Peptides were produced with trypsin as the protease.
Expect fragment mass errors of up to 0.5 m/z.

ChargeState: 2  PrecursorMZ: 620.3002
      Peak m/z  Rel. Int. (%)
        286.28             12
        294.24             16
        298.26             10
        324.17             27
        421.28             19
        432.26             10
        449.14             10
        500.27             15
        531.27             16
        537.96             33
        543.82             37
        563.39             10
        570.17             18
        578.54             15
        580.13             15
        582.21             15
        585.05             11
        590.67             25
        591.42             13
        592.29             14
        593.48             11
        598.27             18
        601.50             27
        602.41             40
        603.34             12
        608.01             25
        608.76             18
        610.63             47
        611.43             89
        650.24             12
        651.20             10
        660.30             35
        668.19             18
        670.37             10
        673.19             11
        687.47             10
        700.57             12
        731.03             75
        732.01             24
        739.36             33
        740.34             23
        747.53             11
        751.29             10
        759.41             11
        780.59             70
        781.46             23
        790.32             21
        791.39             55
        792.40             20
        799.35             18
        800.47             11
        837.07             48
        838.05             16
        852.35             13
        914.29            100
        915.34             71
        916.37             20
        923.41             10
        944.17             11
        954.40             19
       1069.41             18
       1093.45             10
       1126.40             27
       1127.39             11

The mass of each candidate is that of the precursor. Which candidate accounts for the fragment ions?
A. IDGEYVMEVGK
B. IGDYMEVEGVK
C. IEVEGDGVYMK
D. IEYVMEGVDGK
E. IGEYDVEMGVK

Answer: B
In terms of matched b and y ions, the counts are 7 for A, 12 for B, 5 for C, 3 for D and 5 for E.

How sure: 0.99
Marked peaks:
| m/z | ion |
|---|---|
| 432.26 | y4 |
| 531.27 | y5 |
| 660.30 | y6 |
| 791.39 | y7 |
| 954.40 | y8 |
| 1069.41 | y9 |
| 1126.40 | y10 |
| 449.14 | b4 |
| 580.13 | b5 |
| 1093.45 | b10 |
| 790.32 | b7-H2O |
| 286.28 | b3 or y3-NH3 |
| 611.43 | precursor-H2O++ |
| 792.40 | y7 13C |
| 1127.39 | y10 13C |